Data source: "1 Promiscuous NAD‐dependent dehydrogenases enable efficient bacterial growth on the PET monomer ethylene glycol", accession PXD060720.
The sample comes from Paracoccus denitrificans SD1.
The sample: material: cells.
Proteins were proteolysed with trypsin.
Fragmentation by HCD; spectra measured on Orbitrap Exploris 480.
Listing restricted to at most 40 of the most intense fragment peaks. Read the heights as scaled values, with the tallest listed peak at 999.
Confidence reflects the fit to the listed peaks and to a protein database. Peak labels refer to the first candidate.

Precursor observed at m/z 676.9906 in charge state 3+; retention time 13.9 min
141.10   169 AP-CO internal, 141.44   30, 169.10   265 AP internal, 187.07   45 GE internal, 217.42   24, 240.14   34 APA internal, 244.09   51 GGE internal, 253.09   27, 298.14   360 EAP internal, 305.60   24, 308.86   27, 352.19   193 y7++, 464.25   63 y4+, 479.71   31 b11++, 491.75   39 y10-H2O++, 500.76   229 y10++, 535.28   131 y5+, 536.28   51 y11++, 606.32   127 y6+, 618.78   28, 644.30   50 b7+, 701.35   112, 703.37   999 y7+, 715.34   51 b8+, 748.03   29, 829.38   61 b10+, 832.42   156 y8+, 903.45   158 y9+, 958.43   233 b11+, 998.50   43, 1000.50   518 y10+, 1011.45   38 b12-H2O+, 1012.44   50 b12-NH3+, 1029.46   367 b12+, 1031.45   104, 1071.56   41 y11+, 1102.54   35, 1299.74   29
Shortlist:
1. KSDNGAAAGGEAPAEPAATTSR (confident)
Calculated monoisotopic mass: 2027.9508 Da | Precursor error: -0.4 ppm | Explained intensity: 90% | Backbone bonds with an ion: 11 of 21 | Source protein: Probable cytosol aminopeptidase (pepA, A1B0H0) | Protein positions: 138-159 | Precursor neutral mass: 2027.950 Da | Residues whose order the peaks leave open: K1-A7, T19-R22